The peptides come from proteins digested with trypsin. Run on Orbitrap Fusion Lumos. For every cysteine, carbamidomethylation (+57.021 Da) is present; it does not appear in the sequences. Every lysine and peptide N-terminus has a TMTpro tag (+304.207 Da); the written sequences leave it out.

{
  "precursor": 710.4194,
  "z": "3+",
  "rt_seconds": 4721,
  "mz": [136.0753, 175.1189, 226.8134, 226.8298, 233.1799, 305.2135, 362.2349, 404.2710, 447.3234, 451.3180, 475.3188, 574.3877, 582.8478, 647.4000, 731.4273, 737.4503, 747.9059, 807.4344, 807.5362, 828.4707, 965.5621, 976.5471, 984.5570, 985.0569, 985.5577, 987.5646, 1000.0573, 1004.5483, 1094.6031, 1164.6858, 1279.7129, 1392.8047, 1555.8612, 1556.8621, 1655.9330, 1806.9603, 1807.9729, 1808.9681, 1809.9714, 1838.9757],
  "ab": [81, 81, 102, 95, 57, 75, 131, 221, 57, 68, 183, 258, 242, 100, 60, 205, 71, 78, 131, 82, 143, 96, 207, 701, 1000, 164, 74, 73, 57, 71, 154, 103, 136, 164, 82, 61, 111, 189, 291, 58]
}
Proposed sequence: GIVYIDEIDKISR, probability 0.99
Modifications: only the fixed ones
Elemental formula: C84[13C]14H163N19[15N]4O28
Precursor mass error: -1.2 ppm
Share of listed intensity explained: 39%
Bonds covered: 9 of 12
Measured neutral mass: 2128.236 Da
Peak assignments: 574.3877 = b3 | 582.8478 = y7 2+ | 404.2710 = y4 2+ | 737.4503 = b4 | 475.3188 = b2 | 1556.8621 = y10 isotope | 1279.7129 = y8 | 965.5621 = b6 | 1555.8612 = y10 | 807.5362 = y4 | 362.2349 = b1 | 1392.8047 = y9 | 175.1189 = y1 | 136.0753 = Y immonium | 305.2135 = tag ion | 1164.6858 = y7 | 1094.6031 = b7 | 447.3234 = a2